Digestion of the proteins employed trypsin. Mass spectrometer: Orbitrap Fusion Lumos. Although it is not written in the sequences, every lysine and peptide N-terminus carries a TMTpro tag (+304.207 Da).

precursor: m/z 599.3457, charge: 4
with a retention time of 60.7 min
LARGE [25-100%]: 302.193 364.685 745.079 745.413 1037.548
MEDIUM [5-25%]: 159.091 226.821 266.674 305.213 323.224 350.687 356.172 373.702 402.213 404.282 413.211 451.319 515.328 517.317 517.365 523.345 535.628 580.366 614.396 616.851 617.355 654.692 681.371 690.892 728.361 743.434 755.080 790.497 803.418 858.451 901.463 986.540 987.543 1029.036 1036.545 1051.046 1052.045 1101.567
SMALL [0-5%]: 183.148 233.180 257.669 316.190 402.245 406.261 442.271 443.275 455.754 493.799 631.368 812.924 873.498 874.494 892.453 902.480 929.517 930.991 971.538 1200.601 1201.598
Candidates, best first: {"VLPRDEFAESRPLEK": "confident"}
Monoisotopic mass: 2393.3564 Da | Mass error: -1.1 ppm | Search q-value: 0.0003 | Neutral mass: 2393.354 Da | Stretches of unproven order: P3-R4, S10-R11, P12-L13
Assignments: 451.32 y1 | 580.37 y2 | 790.50 y4 | 517.32 y6^2+ | 617.36 y8^2+ | 690.89 y9^2+ | 812.92 y11^2+ | 404.28 b1 | 517.37 b2 | 443.28 b5^2+ | 616.85 b8^2+ | 681.37 b9^2+ | 535.63 b11^3+ | 930.99 y13-17^2+ | 305.21 tag ion